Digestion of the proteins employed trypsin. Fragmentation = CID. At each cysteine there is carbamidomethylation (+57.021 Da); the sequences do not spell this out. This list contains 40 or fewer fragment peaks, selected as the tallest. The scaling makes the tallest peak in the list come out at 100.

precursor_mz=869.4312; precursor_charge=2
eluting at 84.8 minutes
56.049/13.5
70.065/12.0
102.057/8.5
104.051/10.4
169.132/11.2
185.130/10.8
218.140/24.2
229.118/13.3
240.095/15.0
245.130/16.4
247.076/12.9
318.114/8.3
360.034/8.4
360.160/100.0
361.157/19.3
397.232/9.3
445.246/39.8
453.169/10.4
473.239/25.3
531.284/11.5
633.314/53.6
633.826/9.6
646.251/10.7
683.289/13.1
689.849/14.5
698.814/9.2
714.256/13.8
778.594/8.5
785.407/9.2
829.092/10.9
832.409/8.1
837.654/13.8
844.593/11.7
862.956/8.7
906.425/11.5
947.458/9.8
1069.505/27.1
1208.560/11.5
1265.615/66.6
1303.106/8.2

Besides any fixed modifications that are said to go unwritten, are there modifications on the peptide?
Yes, this peptide has oxidation on M10.

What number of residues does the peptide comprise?
Residues: 15.

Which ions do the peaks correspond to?
imm(P) = 70.07, imm(M) = 104.05, int. LD = 229.12, b2 = 245.13, b3 = 360.16, a4 = 445.25, b4 = 473.24, y5 = 531.28, y11(2+) = 633.31, y12(2+) = 689.85, b7 = 832.41, y8 = 906.43, b8 = 947.46, y9 = 1069.51, y11 = 1265.62

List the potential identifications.
MLDLPVYDLM(+15.99)TSPAR
Match probability: 0.99